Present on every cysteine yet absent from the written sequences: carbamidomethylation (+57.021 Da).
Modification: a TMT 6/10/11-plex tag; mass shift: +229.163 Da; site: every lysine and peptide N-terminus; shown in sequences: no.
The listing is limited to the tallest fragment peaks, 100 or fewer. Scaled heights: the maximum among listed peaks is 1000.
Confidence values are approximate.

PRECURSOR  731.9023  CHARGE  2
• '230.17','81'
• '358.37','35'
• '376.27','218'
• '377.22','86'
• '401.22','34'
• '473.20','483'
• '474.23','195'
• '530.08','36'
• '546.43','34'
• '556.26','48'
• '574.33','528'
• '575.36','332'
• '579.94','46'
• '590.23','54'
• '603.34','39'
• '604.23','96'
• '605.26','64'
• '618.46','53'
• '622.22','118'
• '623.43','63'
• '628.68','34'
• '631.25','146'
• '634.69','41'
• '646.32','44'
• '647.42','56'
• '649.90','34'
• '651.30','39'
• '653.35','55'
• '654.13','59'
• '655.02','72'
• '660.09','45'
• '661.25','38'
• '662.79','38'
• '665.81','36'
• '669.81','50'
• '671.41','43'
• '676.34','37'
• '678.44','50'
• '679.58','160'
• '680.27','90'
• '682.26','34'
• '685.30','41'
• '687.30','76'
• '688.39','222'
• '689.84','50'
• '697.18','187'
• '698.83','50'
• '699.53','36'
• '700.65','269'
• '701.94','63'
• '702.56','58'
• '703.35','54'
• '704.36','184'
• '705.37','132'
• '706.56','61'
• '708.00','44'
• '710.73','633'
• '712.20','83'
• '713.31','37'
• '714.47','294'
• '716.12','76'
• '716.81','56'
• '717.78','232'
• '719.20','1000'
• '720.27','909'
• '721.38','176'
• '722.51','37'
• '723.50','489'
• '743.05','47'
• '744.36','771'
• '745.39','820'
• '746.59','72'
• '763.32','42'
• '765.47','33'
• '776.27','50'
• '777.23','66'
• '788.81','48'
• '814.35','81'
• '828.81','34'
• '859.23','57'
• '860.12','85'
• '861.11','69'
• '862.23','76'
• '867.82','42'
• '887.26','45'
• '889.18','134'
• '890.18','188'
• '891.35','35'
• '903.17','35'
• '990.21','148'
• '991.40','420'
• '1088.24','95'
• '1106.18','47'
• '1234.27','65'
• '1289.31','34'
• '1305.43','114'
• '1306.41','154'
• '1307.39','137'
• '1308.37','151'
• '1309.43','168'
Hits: {"GADMN[+0.9840]GLPTK": 0.99}
Modifications: deamidation on N5; Calculated monoisotopic mass: 1461.7903 Da; Share of listed intensity explained: 25%; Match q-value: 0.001; Protein's organism: Homo sapiens
What each peak is:
y1	376.27
y3	574.33
y4	687.30
y5	744.36
b3	473.20
b4	604.23
b5	719.20
b6	776.27
y3-H2O	556.26
b3 13C	474.23

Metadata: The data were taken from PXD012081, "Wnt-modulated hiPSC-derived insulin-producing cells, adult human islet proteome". The sample is from Homo sapiens. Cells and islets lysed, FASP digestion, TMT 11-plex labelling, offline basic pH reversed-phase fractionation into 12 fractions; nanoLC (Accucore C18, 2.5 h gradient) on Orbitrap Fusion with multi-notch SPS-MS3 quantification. Protein cleavage by trypsin. Mass spectrometer: Orbitrap Fusion. Fragmentation method: CID. Low-resolution MS/MS; allow 0.5 m/z on fragment masses.